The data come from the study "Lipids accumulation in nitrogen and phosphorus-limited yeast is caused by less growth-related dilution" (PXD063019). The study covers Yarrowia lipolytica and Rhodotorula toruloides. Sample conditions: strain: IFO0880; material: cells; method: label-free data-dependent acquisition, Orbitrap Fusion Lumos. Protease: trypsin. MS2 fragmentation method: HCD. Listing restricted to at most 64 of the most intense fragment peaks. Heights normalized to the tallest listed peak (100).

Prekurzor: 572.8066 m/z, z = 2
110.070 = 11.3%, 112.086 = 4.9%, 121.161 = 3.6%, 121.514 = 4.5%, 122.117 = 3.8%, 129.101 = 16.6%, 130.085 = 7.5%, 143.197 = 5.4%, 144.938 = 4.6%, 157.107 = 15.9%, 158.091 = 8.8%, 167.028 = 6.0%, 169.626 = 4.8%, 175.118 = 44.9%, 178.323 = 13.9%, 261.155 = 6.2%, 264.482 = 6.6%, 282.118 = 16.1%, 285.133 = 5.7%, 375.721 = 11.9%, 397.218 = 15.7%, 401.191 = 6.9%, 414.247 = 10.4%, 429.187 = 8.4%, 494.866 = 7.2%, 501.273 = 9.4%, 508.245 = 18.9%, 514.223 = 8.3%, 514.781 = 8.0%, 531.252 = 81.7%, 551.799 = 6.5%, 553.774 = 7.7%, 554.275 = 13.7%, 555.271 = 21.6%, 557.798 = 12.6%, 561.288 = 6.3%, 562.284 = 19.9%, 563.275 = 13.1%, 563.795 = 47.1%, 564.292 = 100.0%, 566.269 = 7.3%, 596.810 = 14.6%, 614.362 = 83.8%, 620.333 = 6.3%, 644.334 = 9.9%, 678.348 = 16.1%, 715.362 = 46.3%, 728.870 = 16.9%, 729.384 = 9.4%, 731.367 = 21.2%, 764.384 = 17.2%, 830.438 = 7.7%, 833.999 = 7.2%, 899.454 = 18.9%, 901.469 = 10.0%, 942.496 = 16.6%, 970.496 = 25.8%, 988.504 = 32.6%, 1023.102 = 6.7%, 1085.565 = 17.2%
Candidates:
1) RSATDLSPAAR (99%)
Monoisotopic mass: 1143.5996 Da | Precursor mass error: -0.9 ppm | Matched intensity: 57% | Cleavages seen: 9 of 10 | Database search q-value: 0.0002
Assignments: 175.118: y1, 414.247: y4, 501.273: y5, 614.362: y6, 729.384: y7, 830.438: y8, 901.469: y9, 988.504: y10, 531.252: b5, 644.334: b6, 731.367: b7, 899.454: b9, 970.496: b10, 157.107: y1-H2O, 158.091: y1-NH3, 397.218: y4-NH3, 514.223: b5-NH3, 942.496: a10, 563.795: p-H2O^2, 564.292: p-NH3^2, 112.086: immonium R-NH3